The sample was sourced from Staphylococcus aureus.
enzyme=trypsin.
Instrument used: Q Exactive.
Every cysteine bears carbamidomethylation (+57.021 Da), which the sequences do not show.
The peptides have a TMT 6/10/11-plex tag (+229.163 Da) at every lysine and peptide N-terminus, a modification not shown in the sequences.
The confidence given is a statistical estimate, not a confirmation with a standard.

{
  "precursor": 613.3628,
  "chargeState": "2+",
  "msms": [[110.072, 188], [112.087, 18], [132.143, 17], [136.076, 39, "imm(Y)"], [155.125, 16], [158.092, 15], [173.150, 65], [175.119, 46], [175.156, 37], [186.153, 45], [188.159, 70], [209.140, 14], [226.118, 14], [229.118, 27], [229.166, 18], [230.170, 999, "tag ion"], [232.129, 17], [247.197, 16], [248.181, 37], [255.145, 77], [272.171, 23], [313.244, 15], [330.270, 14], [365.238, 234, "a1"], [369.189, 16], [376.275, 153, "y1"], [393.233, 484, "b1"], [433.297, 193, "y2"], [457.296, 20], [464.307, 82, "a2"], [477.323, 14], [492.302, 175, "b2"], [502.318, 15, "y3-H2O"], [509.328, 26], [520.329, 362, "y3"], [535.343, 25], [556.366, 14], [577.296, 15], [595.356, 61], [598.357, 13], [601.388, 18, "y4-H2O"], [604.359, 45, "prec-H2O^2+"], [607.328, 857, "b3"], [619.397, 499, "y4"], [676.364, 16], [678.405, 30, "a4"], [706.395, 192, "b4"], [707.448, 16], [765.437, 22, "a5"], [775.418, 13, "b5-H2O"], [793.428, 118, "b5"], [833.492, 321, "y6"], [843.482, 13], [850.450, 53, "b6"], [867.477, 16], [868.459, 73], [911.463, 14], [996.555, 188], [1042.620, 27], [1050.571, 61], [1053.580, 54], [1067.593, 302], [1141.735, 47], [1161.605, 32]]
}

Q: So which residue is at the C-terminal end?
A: Lysine (K)

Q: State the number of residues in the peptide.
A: A total of 7 residues.

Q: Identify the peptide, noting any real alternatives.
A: YVDVSGK, 99%

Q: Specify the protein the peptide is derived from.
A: Isopentenyl-diphosphate delta-isomerase (fni, P58052), residues 207 to 213 (shared; other genes: 1).

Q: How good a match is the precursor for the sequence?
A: The calculated m/z equals 613.3633; accordingly, the error equals -0.8 ppm.

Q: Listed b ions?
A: b1, b2, b3, b4, b5 and b6.